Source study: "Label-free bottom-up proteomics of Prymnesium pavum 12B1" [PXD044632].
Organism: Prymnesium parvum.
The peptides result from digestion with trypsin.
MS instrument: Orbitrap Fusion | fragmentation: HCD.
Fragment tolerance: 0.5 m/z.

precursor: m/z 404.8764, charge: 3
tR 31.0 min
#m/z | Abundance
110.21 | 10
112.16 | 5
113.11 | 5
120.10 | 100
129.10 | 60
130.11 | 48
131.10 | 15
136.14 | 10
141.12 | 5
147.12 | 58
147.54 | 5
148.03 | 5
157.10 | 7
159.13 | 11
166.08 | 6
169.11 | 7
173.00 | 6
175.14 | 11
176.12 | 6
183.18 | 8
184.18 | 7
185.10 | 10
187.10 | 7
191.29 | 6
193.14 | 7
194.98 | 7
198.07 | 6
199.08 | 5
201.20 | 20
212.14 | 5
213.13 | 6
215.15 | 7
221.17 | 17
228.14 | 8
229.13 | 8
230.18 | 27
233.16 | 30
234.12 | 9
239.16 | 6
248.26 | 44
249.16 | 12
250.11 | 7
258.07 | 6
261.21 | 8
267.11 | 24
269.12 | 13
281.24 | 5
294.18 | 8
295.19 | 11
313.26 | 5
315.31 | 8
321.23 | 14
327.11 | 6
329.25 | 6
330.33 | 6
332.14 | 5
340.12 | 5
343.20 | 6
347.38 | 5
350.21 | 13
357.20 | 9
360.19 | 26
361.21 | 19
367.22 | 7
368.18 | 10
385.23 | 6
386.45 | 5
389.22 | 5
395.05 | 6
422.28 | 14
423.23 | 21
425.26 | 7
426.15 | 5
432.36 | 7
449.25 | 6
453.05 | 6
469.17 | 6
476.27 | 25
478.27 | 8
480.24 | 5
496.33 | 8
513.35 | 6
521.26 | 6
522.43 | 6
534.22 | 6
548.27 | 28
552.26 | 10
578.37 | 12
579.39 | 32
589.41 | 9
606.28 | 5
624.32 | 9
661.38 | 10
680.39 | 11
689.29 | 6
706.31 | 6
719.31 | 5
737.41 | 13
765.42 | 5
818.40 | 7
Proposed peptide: GAEHTQLDLTK [confident]
Theoretical neutral mass: 1211.6146 Da; Precursor mass error: -6.0 ppm; Intensity explained: 30%; Bonds covered: 10 of 10; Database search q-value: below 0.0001; Source protein: Uncharacterized protein (AB1Y20_012707, A0AB34ILC9); Neutral mass: 1211.607 Da; Residues whose order the peaks leave open: none
Assignments:
m/z 110.21: immonium H
m/z 129.10: b2
m/z 147.12: y1
m/z 230.18: a3 or y2-H2O
m/z 248.26: y2
m/z 258.07: b3
m/z 295.19: y5^2
m/z 343.20: y3-H2O
m/z 360.19: b7-H2O^2
m/z 361.21: y3
m/z 476.27: y4
m/z 478.27: y8^2
m/z 496.33: b5
m/z 578.37: y10^2
m/z 589.41: y5
m/z 624.32: b6
m/z 737.41: b7
m/z 818.40: y7